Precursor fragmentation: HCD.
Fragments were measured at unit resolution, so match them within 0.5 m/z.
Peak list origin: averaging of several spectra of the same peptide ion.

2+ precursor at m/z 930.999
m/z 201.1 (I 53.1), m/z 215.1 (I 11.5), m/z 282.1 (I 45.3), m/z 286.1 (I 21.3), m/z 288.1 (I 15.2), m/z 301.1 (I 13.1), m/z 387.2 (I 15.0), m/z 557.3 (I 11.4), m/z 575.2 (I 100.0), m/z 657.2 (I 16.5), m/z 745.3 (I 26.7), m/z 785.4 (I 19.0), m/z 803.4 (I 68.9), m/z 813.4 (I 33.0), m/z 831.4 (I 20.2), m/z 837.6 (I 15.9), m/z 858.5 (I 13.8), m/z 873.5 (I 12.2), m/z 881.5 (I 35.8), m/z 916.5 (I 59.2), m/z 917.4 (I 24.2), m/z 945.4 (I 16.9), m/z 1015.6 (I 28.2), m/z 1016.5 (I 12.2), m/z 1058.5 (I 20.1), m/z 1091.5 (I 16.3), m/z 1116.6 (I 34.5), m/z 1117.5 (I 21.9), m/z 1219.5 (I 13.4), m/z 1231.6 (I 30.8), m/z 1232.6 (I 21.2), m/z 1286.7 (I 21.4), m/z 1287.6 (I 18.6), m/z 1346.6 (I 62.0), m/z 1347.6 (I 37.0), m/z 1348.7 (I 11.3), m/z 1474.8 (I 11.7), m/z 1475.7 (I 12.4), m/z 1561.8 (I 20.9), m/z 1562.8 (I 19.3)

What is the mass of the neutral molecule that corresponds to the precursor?
The neutral mass is 1859.983 Da, from (m/z − 1.00728) × 2.

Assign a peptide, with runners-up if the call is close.
VTVSKDDTVILDGAGDKK, 0.99

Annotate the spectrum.
mz,ion
575.2,y6
803.4,y8
1346.6,y13
916.5,y9
201.1,b2
282.1,b3-18
1347.6,y13 iso1
881.5,y17^2+
1116.6,y11
1231.6,y12
1015.6,y10
745.3,b7
917.4,y9 iso1
1117.5,y11 iso1
1286.7,b12
1232.6,y12 iso1
1561.8,y15
1058.5,b10
1562.8,y15 iso1
785.4,y8-18
1287.6,b12 iso1
945.4,b9
387.2,b4
1475.7,y14 iso1
1016.5,y10 iso1
1474.8,y14
557.3,y6-18

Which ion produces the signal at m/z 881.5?
m/z 881.5 represents y17^2+, namely the last 17 residues (TVSKDDTVILDGAGDKK), charge 2+.

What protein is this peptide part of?
Chaperonin CPN60-1, mitochondrial (CPN60I, P29185), residues 356 to 373; the same sequence is also encoded elsewhere (other genes: 1).

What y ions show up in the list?
y6, y8, y9, y10, y11, y12, y13, y14, y15 and y17.

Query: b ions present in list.
b2, b4, b7, b9, b10 and b12.